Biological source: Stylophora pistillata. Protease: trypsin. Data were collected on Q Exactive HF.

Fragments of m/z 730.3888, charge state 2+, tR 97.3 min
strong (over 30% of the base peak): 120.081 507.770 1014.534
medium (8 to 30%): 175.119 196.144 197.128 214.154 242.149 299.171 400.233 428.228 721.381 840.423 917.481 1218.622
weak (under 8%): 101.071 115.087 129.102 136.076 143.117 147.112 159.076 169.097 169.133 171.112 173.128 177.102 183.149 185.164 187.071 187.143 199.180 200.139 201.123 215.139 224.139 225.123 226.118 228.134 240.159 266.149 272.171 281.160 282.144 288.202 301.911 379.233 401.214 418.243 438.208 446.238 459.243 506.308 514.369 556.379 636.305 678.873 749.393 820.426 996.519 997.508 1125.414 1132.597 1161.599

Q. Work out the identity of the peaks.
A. 101.071 = a1 | 120.081 = imm(F) | 143.117 = internal LG-CO | 169.097 = internal PA | 171.112 = internal LG | 175.119 = y1 | 214.154 = a2 | 224.139 = b2-H2O | 225.123 = b2-NH3 | 242.149 = b2 | 266.149 = internal PPA | 281.160 = b3-H2O | 282.144 = b3-NH3 | 299.171 = b3 | 379.233 = internal PPAI | 418.243 = a4 | 428.228 = b4-H2O | 446.238 = b4 | 459.243 = y8++ | 507.770 = y9++ | 636.305 = y5 | 721.381 = precursor-H2O++ | 749.393 = y6 | 820.426 = y7 | 917.481 = y8 | 996.519 = y9-H2O | 997.508 = y9-NH3 | 1014.534 = y9 | 1161.599 = y10 | 1218.622 = y11

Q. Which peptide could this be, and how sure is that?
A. QLGFPPAIQAFDR (99%)